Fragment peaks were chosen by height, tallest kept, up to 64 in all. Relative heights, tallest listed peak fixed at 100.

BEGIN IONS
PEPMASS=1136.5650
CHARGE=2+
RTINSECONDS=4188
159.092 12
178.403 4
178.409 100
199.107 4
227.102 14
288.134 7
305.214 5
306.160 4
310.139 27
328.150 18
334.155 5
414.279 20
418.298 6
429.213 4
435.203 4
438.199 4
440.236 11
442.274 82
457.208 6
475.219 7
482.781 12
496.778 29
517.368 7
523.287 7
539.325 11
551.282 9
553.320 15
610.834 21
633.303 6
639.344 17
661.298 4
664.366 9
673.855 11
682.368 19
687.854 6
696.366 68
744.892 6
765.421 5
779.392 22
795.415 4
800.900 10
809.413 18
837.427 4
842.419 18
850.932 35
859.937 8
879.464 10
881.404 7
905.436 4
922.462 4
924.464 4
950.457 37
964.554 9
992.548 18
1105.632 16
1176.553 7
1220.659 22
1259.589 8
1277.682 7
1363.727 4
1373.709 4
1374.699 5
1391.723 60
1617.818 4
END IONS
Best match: (tmtpro)-HPPENIIDGNPETFWTT (99%)
Backbone bonds with an ion: 12 of 16; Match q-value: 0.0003; From protein: Intraflagellar transport protein 25 homolog (IFT25, Q9Y547); Residues: 25-41; Protein's organism: Homo sapiens; Precursor neutral mass: 2271.115 Da; Peptide ends: one end was not made by the enzyme
Marked peaks: imm W (159.09) | internal PE-CO (199.11) | internal PE (227.10) | internal WT (288.13) | whole tag (305.21) | internal FW-CO (306.16) | internal PET-H2O (310.14) | internal PET (328.15) | internal FW (334.16) | a1 (414.28) | internal TFW (435.20) | internal PPEN (438.20) | b1 (442.27) | internal PETF (475.22) | b2 (539.33) | internal PPENI (551.28) | b8^2+ (610.83) | b9^2+ (639.34) | internal PETFW (661.30) | internal PPENII (664.37) | b10-NH3^2+ (687.85) | b10^2+ (696.37) | b11^2+ (744.89) | b4 (765.42) | b12-NH3^2+ (800.90) | b12^2+ (809.41) | b13-H2O^2+ (850.93) | b13^2+ (859.94) | b5 (879.46) | y7 (881.40) | b14-H2O^2+ (924.46) | a6 (964.55) | b6 (992.55) | b7 (1105.63) | b8 (1220.66) | b9 (1277.68) | a10 (1363.73) | b10-H2O (1373.71) | b10-NH3 (1374.70) | b10 (1391.72) | b12 (1617.82)

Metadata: Source species: Homo sapiens. Experimental condition: strain: HCT116; material: cell lysate; extract: soluble fraction after 48-58 °C heat gradient; multiplexed treatments: water control, O-acetyl-ADP-ribose, ADP-ribose, nicotinamide, NAD, AMP (1 mM each). Digestion of the proteins employed trypsin. Acquired on Orbitrap Fusion Lumos with HCD.